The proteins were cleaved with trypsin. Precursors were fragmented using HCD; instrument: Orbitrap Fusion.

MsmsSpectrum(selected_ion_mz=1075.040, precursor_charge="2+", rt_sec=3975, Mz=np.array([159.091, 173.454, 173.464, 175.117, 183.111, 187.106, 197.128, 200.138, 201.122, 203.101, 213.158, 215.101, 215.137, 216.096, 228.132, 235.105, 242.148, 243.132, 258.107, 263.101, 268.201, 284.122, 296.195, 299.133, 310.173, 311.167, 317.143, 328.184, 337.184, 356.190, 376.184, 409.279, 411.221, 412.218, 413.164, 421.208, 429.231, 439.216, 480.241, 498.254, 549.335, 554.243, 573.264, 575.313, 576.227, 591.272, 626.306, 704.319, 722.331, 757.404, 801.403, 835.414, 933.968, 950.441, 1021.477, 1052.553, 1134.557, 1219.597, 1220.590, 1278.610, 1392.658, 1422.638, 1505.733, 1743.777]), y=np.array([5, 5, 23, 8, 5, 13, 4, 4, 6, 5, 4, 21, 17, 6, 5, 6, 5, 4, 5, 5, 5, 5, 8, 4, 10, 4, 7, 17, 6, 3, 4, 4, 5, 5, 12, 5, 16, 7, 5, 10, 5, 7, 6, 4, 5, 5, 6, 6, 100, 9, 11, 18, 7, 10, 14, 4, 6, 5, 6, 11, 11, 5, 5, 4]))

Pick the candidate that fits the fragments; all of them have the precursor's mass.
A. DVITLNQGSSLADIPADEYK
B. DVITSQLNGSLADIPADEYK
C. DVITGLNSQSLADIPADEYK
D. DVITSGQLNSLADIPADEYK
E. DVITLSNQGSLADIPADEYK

The answer is B, DVITSQLNGSLADIPADEYK. For the b and y ions, the match counts are 11 for A, 15 for B, 11 for C, 11 for D and 12 for E.

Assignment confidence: 99%
Peak annotations: internal SL-H2O (183.111), a(2)+ (187.106), internal IT-H2O (197.128), internal LN-CO (200.138), internal SL (201.122), internal VI (213.158), b(2)+ (215.101), internal IT (215.137), internal SQ (216.096), internal LN (228.132), internal QL (242.148), internal PAD (284.122), internal TSQ-H2O (299.133), y(2)+ (310.173), internal TSQ (317.143), b(3)+ (328.184), internal QLN (356.190), b(4)-H2O+ (411.221), internal PADE (413.164), y(3)-H2O+ (421.208), b(4)+ (429.231), y(3)+ (439.216), b(5)-H2O+ (498.254), y(4)+ (554.243), internal PADEY (576.227), b(6)-H2O+ (626.306), y(6)-H2O+ (704.319), y(6)+ (722.331), b(7)+ (757.404), y(7)+ (835.414), y(8)+ (950.441), y(9)+ (1021.477), y(10)+ (1134.557), y(12)+ (1278.610), y(13)+ (1392.658), y(14)+ (1505.733)